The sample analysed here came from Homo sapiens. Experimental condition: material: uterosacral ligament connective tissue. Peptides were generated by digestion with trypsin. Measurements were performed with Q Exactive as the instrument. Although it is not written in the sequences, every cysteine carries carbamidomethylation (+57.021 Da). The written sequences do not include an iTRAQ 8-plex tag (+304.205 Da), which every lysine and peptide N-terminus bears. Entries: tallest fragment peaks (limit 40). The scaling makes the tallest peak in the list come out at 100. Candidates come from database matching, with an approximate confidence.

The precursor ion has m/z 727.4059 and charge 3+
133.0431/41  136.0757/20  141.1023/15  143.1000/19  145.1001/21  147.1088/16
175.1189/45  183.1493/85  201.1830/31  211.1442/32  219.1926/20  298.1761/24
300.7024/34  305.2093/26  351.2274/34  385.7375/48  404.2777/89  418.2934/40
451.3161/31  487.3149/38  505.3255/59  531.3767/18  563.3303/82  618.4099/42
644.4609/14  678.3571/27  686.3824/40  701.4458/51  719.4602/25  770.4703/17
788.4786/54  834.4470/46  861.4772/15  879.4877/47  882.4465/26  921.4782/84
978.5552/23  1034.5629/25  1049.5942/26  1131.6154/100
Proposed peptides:
- VTLTCVAPLSGVDFQLR - 99%
Modified residues: only the fixed ones
Chemical formula: C90[13C]7H162N25[15N]O28S
Calculated monoisotopic mass: 2179.1978 Da
Share of listed intensity explained: 66%
Backbone bonds with an ion: 13 of 16
Protein's organism: Homo sapiens
Peak assignments:
ion	m/z
y10	1131.6154
b1	404.2777
PL-CO internal	183.1493
y8	921.4782
y4	563.3303
b2	505.3255
b4-H2O	701.4458
b5	879.4877
y7	834.4470
y1	175.1189
b3	618.4099
imm C(cam)	133.0431
b2-H2O	487.3149
PL internal	211.1442
y5	678.3571
b7	1049.5942
b4	719.4602
y9	1034.5629
PLS internal	298.1761
b6	978.5552
b5-H2O	861.4772